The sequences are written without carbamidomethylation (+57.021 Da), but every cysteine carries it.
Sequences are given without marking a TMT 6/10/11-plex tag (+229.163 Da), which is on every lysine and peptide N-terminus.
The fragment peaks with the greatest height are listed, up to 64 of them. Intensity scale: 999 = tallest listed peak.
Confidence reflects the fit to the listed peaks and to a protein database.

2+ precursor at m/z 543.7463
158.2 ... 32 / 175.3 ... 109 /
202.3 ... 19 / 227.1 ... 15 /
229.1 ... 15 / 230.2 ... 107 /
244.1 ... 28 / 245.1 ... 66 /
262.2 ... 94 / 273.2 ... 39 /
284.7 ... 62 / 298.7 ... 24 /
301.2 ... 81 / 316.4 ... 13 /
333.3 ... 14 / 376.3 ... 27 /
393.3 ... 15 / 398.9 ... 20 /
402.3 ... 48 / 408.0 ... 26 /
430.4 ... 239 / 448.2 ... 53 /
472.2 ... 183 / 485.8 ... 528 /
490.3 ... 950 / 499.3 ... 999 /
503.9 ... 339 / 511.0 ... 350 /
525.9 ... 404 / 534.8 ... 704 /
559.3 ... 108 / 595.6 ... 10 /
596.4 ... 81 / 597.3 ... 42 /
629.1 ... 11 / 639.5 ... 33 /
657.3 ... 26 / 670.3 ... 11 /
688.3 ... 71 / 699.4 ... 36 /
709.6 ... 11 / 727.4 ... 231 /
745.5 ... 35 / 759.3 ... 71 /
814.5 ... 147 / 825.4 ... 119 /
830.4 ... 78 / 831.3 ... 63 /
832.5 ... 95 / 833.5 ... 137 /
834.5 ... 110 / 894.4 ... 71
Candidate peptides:
#1 AES[Phospho]PMSR	almost certain, 99%
Mods: phosphorylation on S3; Calculated mass: 1085.4780 Da; Matched intensity: 62%; Bonds covered: 6 of 6; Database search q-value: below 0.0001; Protein match: Coiled-coil domain-containing protein 9B (CCDC9B, Q6ZUT6); Position in protein: 53-59; Organism: Homo sapiens; Observed mass: 1085.478 Da; Residues whose order the peaks leave open: none
Labelled peaks:
158.2 ... 32 = y1-NH3 / 175.3 ... 109 = y1 /
202.3 ... 19 = ? / 227.1 ... 15 = ? /
229.1 ... 15 = ? / 230.2 ... 107 = ? /
244.1 ... 28 = y2-H2O / 245.1 ... 66 = y2-NH3 /
262.2 ... 94 = y2 / 273.2 ... 39 = a1 /
284.7 ... 62 = ? / 298.7 ... 24 = ? /
301.2 ... 81 = b1 / 316.4 ... 13 = ? /
333.3 ... 14 = ? / 376.3 ... 27 = y3-NH3 /
393.3 ... 15 = y3 / 398.9 ... 20 = ? /
402.3 ... 48 = a2 / 408.0 ... 26 = ? /
430.4 ... 239 = b2 / 448.2 ... 53 = ? /
472.2 ... 183 = y4-H2O / 485.8 ... 528 = ? /
490.3 ... 950 = y4 / 499.3 ... 999 = b3-H3PO4 /
503.9 ... 339 = ? / 511.0 ... 350 = ? /
525.9 ... 404 = ? / 534.8 ... 704 = precursor-H2O++ /
559.3 ... 108 = y5-H3PO4 / 595.6 ... 10 = ? /
596.4 ... 81 = b4-H3PO4 / 597.3 ... 42 = ? /
629.1 ... 11 = ? / 639.5 ... 33 = ? /
657.3 ... 26 = y5 / 670.3 ... 11 = ? /
688.3 ... 71 = y6-H3PO4 / 699.4 ... 36 = ? /
709.6 ... 11 = ? / 727.4 ... 231 = b5-H3PO4 /
745.5 ... 35 = ? / 759.3 ... 71 = ? /
814.5 ... 147 = b6-H3PO4 / 825.4 ... 119 = b5 /
830.4 ... 78 = ? / 831.3 ... 63 = ? /
832.5 ... 95 = ? / 833.5 ... 137 = ? /
834.5 ... 110 = ? / 894.4 ... 71 = b6-H2O

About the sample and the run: Species of origin: Homo sapiens. Protease: trypsin. The peptides were measured on Orbitrap Fusion Lumos. Fragment m/z values are accurate only to about 0.5.